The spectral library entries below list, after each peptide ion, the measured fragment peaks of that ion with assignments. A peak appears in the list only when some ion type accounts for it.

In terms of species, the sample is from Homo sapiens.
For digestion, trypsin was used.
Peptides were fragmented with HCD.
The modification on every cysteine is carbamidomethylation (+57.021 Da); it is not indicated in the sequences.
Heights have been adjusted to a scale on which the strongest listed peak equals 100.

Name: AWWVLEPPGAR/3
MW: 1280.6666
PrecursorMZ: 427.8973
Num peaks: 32
155.08 3 int PG
158.09 1 y1-NH3
159.09 32 imm(W)
175.12 11 y1
185.17 3 int VL-CO
200.62 12 y4^2+
213.16 2 int VL
215.14 1 int LE-CO
226.12 4 int PGA
230.13 16 a2
243.14 4 int LE
249.15 45 y5^2+
258.12 27 b2
286.15 14 y3-NH3
303.18 12 y3
345.17 2 int WW-CO
373.17 5 int WW
382.22 1 y4-H2O
383.20 10 y4-NH3
399.24 4 int WVL
400.23 100 y4
444.20 40 b3
480.26 7 y5-NH3
497.29 93 y5
515.28 2 a4
543.27 19 b4
608.32 11 y6-H2O
626.33 8 y6
656.35 5 b5
721.40 1 y7-H2O
739.41 13 y7
838.48 4 y8
ID confidence: 99%